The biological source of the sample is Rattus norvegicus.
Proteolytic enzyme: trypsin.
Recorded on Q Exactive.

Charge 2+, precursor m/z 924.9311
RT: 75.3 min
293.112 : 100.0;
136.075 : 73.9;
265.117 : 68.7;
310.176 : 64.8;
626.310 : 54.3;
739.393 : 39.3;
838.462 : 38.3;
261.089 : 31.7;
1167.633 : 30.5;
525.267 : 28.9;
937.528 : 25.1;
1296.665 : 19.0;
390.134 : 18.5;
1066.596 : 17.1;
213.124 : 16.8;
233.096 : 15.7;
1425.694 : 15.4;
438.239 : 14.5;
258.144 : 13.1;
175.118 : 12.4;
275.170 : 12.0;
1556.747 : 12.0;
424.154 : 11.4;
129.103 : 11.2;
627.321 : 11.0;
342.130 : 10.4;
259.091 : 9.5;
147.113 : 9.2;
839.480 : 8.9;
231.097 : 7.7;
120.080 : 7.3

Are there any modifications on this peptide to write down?
No, there is none to report.

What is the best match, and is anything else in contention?
1. YEMEETEVVITSYQK [secure]

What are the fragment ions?
mz,ion
293.112,b2
136.075,imm(Y)
265.117,a2
626.310,y5
739.393,y6
838.462,y7
261.089,int. EM
1167.633,y10
525.267,y4
937.528,y8
1296.665,y11
390.134,int. EME
1066.596,y9
233.096,int. EM-CO
1425.694,y12
438.239,y3
258.144,y2-NH3
275.170,y2
1556.747,y13
424.154,b3
129.103,y1-H2O
259.091,int. EE
147.113,y1
231.097,int. ET